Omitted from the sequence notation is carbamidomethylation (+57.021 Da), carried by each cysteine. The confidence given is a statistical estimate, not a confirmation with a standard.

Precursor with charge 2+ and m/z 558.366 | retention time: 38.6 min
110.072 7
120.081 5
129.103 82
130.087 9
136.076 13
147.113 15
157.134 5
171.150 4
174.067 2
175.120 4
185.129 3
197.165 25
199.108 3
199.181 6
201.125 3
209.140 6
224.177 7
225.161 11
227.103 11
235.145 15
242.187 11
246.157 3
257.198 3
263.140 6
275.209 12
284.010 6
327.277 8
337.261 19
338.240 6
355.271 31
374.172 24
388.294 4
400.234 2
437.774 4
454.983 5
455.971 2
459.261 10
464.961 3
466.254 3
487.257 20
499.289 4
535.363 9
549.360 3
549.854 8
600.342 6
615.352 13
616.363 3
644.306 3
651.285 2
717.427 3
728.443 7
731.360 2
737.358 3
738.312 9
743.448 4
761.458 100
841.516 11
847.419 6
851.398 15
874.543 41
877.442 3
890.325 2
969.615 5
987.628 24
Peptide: KLIPEFIKK - 99%
PTMs: none; Molecular formula: C55H94N12O12; Calculated monoisotopic mass: 1114.7114 Da; Bonds covered: 7 of 8; Taxon: Homo sapiens; Order not fixed by the main ion series: P4-E5
Matched peaks: 120.081 is F immonium, 129.103 is y1-H2O, 130.087 is y1-NH3, 147.113 is y1, 199.108 is internal PE-CO, 224.177 is b2-H2O, 225.161 is b2-NH3, 227.103 is internal PE, 242.187 is b2, 257.198 is y2-H2O, 275.209 is y2, 327.277 is a3, 337.261 is b3-H2O, 355.271 is b3, 374.172 is internal PEF, 388.294 is y3, 437.774 is y7++, 487.257 is internal IPEF, 535.363 is y4, 549.360 is precursor-H2O++, 549.854 is precursor-NH3++, 615.352 is internal PEFIK, 728.443 is b6, 743.448 is y6-H2O, 761.458 is y6, 841.516 is b7, 874.543 is y7, 969.615 is b8, 987.628 is y8

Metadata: Sample source (organism): Homo sapiens. Fragmented using HCD.